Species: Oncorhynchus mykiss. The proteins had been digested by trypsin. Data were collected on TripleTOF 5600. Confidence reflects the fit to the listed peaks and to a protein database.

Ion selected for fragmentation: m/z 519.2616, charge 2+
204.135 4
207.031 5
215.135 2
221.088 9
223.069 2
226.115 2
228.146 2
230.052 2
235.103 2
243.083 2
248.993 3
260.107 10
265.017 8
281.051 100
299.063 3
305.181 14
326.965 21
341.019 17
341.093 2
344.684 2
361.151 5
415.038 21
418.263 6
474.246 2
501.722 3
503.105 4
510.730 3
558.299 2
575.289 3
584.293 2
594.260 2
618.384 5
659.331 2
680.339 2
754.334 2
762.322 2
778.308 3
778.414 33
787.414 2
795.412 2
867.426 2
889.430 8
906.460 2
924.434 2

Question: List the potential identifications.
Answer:
- MQC[Carbamidomethyl]SIITGK [0.99]

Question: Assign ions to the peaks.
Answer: 778.414 (y7); 305.181 (y3); 260.107 (b2); 418.263 (y4); 361.151 (int. C[Carbamidomethyl]SI); 618.384 (y6); 204.135 (y2); 243.083 (b2-NH3); 906.460 (y8)

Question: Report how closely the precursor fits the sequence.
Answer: The calculated m/z comes out at 519.2595, for an error of +4.0 ppm.

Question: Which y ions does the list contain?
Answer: y2, y3, y4, y6, y7 and y8.

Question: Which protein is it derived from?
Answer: Mucin-2-like (A0A8K9WUY6), residues 1063 to 1071; number of other genes with the same peptide: 5.